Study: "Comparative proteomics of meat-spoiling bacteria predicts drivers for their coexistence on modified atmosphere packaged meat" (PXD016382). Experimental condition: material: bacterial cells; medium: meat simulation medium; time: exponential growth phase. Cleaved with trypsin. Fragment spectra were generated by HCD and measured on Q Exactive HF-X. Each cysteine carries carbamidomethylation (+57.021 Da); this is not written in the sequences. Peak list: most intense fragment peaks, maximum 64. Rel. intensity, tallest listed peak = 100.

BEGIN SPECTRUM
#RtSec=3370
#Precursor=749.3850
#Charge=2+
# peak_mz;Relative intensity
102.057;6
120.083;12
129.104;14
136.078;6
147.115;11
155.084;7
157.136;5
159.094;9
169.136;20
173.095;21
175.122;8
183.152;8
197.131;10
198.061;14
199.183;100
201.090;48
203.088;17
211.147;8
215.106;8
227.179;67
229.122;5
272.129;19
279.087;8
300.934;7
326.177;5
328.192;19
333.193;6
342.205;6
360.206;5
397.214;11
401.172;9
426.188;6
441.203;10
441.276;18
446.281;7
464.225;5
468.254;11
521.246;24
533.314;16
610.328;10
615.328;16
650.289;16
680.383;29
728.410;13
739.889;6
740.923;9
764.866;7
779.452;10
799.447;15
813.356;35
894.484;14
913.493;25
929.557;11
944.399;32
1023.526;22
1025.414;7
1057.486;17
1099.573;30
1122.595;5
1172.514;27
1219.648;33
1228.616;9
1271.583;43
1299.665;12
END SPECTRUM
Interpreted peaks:
* 147.115 = y1
* 464.225 = y4
* 521.246 = y5
* 650.289 = y6
* 813.356 = y7
* 944.399 = y8
* 1057.486 = y9
* 1172.514 = y10
* 1271.583 = y11
* 227.179 = b2
* 441.276 = b4
* 129.104 = y1-H2O
* 199.183 = a2
* 328.192 = int(IVD)
* 102.057 = immonium E
* 136.078 = immonium Y
Candidates:
#1 LIVDLMYEGGMEK (firm, 99%)
Calculated mass: 1496.7255 Da
Mass error: +20.0 ppm
Bond coverage: 9 of 12
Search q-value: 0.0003
Measured neutral mass: 1496.755 Da
Another precursor seems to contribute: AEAEWNALFASYK [z=2] - b2 201.090, b3 272.129, y3 397.214, b4 401.172, y4 468.254, y6 728.410, y7 799.447, y8 913.493, y9 1099.573, y10 1228.616